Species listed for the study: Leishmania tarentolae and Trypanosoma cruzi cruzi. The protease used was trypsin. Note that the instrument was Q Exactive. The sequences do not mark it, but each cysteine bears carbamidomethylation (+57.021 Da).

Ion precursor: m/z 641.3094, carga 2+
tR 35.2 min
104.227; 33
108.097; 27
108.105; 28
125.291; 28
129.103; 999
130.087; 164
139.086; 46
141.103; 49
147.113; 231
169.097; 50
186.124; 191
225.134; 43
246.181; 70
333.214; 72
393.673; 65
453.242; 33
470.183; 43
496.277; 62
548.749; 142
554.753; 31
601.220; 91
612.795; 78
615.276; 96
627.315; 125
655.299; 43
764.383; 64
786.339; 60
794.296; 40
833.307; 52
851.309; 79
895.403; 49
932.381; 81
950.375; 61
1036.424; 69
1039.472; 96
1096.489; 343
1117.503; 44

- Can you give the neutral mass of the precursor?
  1280.604 Da, i.e. (m/z − 1.00728) × 2.

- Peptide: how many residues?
  Peptide length = 12 residues.

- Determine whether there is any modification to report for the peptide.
  Nope.

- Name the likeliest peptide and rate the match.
  GKGGSMHMYSVK, probability 99%

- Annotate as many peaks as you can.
  y1-H2O: 129.103
y10: 1096.489
y1: 147.113
b2: 186.124
y1-NH3: 130.087
y10++: 548.749
y5: 627.315
y9: 1039.472
b9-NH3: 932.381
y11++: 612.795
y3: 333.214
y2: 246.181
b10: 1036.424
b8++: 393.673
y6: 764.383
y4: 496.277
b8: 786.339
b2-NH3: 169.097
y7: 895.403
b11-H2O: 1117.503
b7: 655.299
b3-H2O: 225.134

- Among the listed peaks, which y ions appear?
  y1, y2, y3, y4, y5, y6, y7, y9, y10 and y11.

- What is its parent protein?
  Pyruvate dehydrogenase E1 component subunit alpha (C3747_2g671, O96865, Trypanosoma cruzi), residues 134 to 145 (not unique: other genes encoding it, 3).

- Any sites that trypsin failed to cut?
  The peptide has 1, after K2.